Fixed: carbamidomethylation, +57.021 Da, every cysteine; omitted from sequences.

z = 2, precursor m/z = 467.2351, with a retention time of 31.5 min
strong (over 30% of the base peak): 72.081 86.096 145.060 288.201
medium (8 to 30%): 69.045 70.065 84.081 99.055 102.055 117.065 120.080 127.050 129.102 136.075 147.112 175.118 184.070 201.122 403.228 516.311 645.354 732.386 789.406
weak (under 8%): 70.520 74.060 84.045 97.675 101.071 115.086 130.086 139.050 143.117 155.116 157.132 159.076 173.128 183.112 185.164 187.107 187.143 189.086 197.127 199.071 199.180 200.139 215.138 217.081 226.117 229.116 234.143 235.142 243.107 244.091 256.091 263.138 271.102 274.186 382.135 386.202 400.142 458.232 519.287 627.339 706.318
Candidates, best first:
#1 GSGSEIDIR (prob. 99%)
PTMs: none; Matched intensity: 59%; Bond coverage: 7 of 8; Protein: Serpin B10 (SERPINB10, P48595); Location: 354-362; Organism: Homo sapiens; Neutral mass: 932.456 Da; Termini: one end was not made by the enzyme; Stretches of unproven order: G1-S2
Peak labels: {"175.118": "y1", "288.201": "y2", "403.228": "y3", "516.311": "y4", "645.354": "y5", "732.386": "y6", "789.406": "y7", "145.060": "b2", "386.202": "y3-NH3", "627.339": "y5-H2O", "127.050": "b2-H2O", "184.070": "b3-H2O", "271.102": "b4-H2O", "400.142": "b5-H2O", "117.065": "a2", "458.232": "p-H2O 2+", "189.086": "internal SE-CO", "199.071": "internal SE-H2O", "201.122": "internal ID-CO", "217.081": "internal SE", "229.116": "internal ID", "84.045": "E-H2O immonium", "86.096": "L/I immonium", "102.055": "E immonium"}

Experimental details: The sample under study is from Homo sapiens. Enzyme: trypsin. The mass spectrometer used was Q Exactive Plus, with HCD as the fragmentation method.